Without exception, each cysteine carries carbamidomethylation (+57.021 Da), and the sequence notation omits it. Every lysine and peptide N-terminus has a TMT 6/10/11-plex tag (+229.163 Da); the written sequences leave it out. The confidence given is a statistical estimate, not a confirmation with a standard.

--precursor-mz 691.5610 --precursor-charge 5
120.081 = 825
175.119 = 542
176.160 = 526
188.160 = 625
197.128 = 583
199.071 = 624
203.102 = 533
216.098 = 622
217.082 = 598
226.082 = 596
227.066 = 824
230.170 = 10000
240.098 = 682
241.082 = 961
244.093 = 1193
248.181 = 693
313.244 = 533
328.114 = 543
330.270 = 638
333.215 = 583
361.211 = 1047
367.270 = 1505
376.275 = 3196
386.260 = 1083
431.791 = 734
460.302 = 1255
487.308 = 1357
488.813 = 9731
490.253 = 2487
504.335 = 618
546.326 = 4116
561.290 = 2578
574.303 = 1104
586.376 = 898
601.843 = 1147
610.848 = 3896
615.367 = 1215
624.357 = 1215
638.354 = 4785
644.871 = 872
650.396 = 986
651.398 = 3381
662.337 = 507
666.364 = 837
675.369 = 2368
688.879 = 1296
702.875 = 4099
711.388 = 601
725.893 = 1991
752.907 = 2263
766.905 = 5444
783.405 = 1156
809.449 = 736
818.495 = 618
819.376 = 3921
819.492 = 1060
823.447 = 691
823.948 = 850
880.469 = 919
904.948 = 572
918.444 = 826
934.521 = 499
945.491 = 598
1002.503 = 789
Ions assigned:
376.275 y1
367.270 y2^2
431.791 y3^2
460.302 y4^2
488.813 y5^2
546.326 y6^2
610.848 y7^2
675.369 y8^2
725.893 y9^2
783.405 y10^2
904.948 y12^2
361.211 b1
490.253 b2
561.290 b3
819.376 b5
918.444 b6
638.354 b7^2
702.875 b8^2
766.905 b9^2
823.447 b10^2
880.469 b11^2
1002.503 b13^2
601.843 y7-H2O^2
666.364 y8-H2O^2
333.215 a1
199.071 internal-DT-H2O
216.098 internal-NE-CO
217.082 internal-DT
226.082 internal-NE-H2O
244.093 internal-NE
487.308 internal-KE
586.376 internal-EVK
615.367 internal-KEQ
230.170 cleaved tag
823.948 b10^2 isotope
First choice: MEAEEVKEQINEDTEEDGGEKK (99%)
Precursor mass error: +1.3 ppm | Protein: High mobility group nucleosome-binding domain-containing protein 5 (Hmgn5, Q9JL35) | Protein's organism: Mus musculus | Observed mass: 3452.769 Da | Order taken from the database: none

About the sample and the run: The sample under study is from Mus musculus. The sample: material: liver. Digest: trypsin. MS/MS acquired on Q Exactive HF.